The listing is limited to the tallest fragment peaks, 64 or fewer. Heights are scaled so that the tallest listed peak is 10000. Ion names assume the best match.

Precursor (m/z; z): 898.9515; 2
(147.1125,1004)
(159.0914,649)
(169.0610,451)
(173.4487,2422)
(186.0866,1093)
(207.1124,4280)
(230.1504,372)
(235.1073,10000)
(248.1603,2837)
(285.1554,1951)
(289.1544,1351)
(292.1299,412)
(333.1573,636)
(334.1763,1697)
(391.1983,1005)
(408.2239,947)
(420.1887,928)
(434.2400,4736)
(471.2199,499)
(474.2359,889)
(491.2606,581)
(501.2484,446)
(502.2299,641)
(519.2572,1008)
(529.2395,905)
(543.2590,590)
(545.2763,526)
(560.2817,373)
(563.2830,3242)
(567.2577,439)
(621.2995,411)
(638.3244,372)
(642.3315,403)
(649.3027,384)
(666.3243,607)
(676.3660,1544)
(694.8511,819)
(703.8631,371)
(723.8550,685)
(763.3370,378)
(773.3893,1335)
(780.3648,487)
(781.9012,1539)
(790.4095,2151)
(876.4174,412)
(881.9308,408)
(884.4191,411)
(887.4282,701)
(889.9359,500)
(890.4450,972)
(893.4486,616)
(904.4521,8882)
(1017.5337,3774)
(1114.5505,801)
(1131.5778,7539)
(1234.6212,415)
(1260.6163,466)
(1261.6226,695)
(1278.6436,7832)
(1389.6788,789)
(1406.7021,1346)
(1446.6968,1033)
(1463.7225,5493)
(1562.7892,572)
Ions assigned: 147.1125 [y1], 248.1603 [y2], 434.2400 [y3], 563.2830 [y4], 676.3660 [y5], 790.4095 [y6], 904.4521 [y7], 1017.5337 [y8], 1131.5778 [y9], 1278.6436 [y10], 1406.7021 [y11], 703.8631 [y11^2], 1463.7225 [y12], 1562.7892 [y13], 781.9012 [y13^2], 235.1073 [b2], 334.1763 [b3], 391.1983 [b4], 519.2572 [b5], 666.3243 [b6], 780.3648 [b7], 893.4486 [b8], 1234.6212 [b11], 230.1504 [y2-H2O], 545.2763 [y4-H2O], 773.3893 [y6-NH3], 887.4282 [y7-NH3], 1114.5505 [y9-NH3], 1261.6226 [y10-NH3], 1389.6788 [y11-NH3], 694.8511 [y11-H2O^2], 1446.6968 [y12-NH3], 723.8550 [y12-NH3^2], 501.2484 [b5-H2O], 502.2299 [b5-NH3], 649.3027 [b6-NH3], 763.3370 [b7-NH3], 876.4174 [b8-NH3], 207.1124 [a2], 491.2606 [a5], 638.3244 [a6], 889.9359 [precursor-H2O^2], 890.4450 [precursor-NH3^2], 186.0866 [internal GQ], 285.1554 [internal VGQ], 333.1573 [internal GQF], 471.2199 [internal NNLE], 543.2590 [internal NLEW], 159.0914 [imm(W)]
Candidate: YAVGQFNINNLEWTK
Probability correct: 0.99
Modifications: none
Calculated monoisotopic mass: 1795.8893 Da
Bond coverage: 13 of 14
Order taken from the database: Y1-A2

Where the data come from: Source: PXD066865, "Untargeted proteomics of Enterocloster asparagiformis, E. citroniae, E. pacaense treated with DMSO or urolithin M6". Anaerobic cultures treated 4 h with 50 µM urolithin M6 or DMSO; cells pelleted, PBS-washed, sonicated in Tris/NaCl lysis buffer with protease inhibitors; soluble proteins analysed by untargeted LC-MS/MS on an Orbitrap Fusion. The sample: material: cell lysate; treatment: vehicle (DMSO); time: 4 h. Digestion was done with trypsin. Instrument | Orbitrap Fusion.